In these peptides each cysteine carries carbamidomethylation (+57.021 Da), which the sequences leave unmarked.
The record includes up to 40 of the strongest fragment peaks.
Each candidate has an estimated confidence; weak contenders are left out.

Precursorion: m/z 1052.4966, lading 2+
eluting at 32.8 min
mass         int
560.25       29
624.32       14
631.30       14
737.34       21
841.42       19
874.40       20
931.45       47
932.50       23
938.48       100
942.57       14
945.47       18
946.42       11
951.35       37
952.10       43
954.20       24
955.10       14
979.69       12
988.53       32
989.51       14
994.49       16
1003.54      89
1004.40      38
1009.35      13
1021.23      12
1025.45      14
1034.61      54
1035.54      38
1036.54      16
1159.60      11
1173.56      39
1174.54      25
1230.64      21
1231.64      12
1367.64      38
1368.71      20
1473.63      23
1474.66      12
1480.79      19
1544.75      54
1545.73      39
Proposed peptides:
1) SDHAAAALHALDGNEAPQMGK - very strong
PTMs: none
Calculated monoisotopic mass: 2102.9804 Da
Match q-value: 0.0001
Source protein: Uncharacterized protein (CHLRE_01g038850v5, A0A2K3E781)
Location: 699-719
Observed mass: 2102.979 Da
Order not fixed by the main ion series: S1-A7, H9-A10, L11-D12, G13-E15, P17-G20
Peak annotations: 1544.75 is b16, 931.45 is y9, 1173.56 is b12, 1545.73 is b16 iso1, 1367.64 is y13, 951.35 is y19++ or b19++, 560.25 is y5, 1174.54 is b12 iso1, 932.50 is y9 iso1, 1473.63 is b15, 1230.64 is y12 or b13, 737.34 is b8, 1368.71 is y13 iso1, 874.40 is y8 or b9, 1480.79 is y14, 945.47 is b10, 631.30 is y6, 624.32 is b7, 1474.66 is b15 iso1, 979.69 is b20++, 1159.60 is y11, 946.42 is b10 iso1

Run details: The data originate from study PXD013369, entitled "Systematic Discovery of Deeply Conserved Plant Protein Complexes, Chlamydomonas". The specimen is from Chlamydomonas reinhardtii. The sample: run type: fraction series; material: whole cells; fraction: 50. Cleaved with trypsin. Spectra were acquired by CID fragmentation. Fragment masses are of low resolution, good to about 0.5 m/z.